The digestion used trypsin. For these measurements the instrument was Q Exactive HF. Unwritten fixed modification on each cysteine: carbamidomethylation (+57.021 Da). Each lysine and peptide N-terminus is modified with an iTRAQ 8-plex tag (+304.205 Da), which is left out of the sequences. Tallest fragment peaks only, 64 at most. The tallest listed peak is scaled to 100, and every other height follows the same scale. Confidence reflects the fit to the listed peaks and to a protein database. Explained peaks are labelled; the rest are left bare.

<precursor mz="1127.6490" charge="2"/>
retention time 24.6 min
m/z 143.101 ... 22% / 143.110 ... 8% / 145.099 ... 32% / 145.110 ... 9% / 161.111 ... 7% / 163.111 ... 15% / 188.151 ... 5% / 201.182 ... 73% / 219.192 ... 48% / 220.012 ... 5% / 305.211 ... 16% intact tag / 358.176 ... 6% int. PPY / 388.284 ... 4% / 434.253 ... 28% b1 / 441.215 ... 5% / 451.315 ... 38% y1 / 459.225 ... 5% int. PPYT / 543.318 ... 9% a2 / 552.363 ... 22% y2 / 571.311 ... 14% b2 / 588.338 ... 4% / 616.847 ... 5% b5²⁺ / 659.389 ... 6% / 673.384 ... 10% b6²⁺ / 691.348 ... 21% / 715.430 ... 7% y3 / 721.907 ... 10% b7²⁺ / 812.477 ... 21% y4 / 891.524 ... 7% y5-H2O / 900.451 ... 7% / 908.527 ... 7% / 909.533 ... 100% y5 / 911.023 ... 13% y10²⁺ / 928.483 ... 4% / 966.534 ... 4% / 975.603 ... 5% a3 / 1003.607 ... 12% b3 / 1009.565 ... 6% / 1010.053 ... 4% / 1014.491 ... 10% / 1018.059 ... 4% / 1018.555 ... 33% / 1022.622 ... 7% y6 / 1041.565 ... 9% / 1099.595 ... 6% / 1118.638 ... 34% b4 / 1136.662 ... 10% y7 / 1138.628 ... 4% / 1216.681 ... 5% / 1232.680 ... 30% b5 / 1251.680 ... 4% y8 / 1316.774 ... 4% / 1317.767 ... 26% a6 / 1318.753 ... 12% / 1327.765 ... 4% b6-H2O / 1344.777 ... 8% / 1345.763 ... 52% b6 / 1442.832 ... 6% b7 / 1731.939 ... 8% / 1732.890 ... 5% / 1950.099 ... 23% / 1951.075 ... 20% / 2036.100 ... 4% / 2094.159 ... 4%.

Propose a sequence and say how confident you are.
EHKDNLPPYTK
Confidence: 0.99

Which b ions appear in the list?
b1, b2, b3, b4, b5, b6 and b7.

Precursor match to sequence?
Theory gives m/z 1127.6515; the error is then -2.3 ppm.

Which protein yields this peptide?
Hemocyanin (A0A1Y0DT76), residues 407 to 417 (shared; other genes: 5).

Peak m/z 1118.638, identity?
At m/z 1118.638 the ion is b4, which denotes the first 4 residues (EHKD), charge 1+.